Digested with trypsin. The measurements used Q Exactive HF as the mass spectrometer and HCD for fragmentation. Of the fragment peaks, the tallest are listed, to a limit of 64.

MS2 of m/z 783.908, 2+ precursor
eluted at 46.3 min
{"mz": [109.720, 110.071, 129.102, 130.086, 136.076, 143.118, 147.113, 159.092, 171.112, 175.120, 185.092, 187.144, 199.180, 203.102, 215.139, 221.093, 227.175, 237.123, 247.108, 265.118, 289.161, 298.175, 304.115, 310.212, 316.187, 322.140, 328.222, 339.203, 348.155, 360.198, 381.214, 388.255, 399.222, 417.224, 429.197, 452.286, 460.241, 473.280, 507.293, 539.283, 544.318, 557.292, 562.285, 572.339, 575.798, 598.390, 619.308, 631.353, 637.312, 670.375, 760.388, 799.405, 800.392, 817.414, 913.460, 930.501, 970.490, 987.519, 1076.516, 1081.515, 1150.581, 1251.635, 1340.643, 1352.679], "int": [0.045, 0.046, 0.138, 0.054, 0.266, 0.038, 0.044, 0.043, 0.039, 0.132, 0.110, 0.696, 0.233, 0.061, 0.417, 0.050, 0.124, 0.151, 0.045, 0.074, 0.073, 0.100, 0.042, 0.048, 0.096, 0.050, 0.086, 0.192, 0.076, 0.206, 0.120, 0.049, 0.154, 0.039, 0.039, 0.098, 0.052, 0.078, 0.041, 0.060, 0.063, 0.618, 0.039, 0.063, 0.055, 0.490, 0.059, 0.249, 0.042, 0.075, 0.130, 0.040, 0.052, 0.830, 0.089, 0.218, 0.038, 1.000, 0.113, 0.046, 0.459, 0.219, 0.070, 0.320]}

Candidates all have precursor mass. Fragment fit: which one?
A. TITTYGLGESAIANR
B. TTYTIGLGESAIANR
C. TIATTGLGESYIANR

Chosen: A (TITTYGLGESAIANR). b and y ions with a match: 17 for A, 12 for B and 6 for C.

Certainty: 0.99
Peak labels:
* 136.08 = Y immonium
* 143.12 = int(GL-CO)
* 171.11 = int(GL)
* 175.12 = y_1
* 185.09 = int(TT-H2O)
* 187.14 = a_2
* 203.10 = int(TT)
* 215.14 = b_2
* 221.09 = int(YG)
* 237.12 = int(TY-CO)
* 247.11 = int(TY-H2O)
* 265.12 = int(TY)
* 289.16 = y_2
* 298.18 = b_3-H2O
* 316.19 = b_3
* 322.14 = int(TYG)
* 360.20 = y_3
* 399.22 = b_4-H2O
* 473.28 = y_4
* 544.32 = y_5
* 562.29 = b_5-H2O
* 575.80 = y_11++
* 619.31 = b_6-H2O
* 631.35 = y_6
* 637.31 = b_6
* 760.39 = y_7
* 799.41 = y_8-H2O
* 800.39 = y_8-NH3
* 817.41 = y_8
* 913.46 = y_9-NH3
* 930.50 = y_9
* 970.49 = y_10-NH3
* 987.52 = y_10
* 1076.52 = b_11-H2O
* 1150.58 = y_11
* 1251.64 = y_12
* 1352.68 = y_13
Apparently also in the isolation window: LITYYNELPPSEK (2+, m/z 783.91): y_1 147.11, b_2 227.18, b_3 328.22, y_4 460.24, y_5 557.29, y_6 670.38, y_11 1340.64